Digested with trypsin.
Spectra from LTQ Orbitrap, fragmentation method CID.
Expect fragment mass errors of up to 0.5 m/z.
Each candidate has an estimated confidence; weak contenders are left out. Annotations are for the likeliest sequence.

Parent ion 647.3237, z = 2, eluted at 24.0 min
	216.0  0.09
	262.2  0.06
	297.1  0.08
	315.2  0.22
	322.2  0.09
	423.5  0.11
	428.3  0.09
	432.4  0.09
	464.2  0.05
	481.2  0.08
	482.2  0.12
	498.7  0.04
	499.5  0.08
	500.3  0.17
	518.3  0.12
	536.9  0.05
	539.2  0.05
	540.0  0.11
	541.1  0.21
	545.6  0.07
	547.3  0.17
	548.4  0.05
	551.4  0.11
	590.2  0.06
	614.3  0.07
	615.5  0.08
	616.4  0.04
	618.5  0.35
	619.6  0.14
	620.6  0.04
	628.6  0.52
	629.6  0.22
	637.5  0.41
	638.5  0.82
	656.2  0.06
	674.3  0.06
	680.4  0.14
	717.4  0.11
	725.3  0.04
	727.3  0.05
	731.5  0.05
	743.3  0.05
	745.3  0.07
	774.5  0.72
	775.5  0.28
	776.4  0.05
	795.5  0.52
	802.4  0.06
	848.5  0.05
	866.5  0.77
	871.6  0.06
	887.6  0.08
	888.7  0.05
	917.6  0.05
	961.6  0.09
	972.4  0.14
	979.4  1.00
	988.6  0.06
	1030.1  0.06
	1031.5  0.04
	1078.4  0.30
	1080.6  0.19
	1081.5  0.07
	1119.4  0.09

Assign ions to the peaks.
216.0: b2 | 297.1: b3-H2O | 315.2: b3 | 322.2: y2 | 423.5: y3 | 428.3: b4 | 499.5: b5 | 540.0: y9++ | 551.4: y4 | 614.3: b6 | 638.5: precursor-H2O++ | 680.4: y5 | 725.3: b7-H2O | 743.3: b7 | 795.5: y6 | 848.5: y7-H2O | 866.5: y7 | 871.6: b8 | 961.6: y8-H2O | 972.4: b9 | 979.4: y8 | 1078.4: y9 | 1119.4: b10

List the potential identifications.
NTVLADEQTFR
Reliability: firm, 99%
Also possible: none

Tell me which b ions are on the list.
b2, b3, b4, b5, b6, b7, b8, b9 and b10.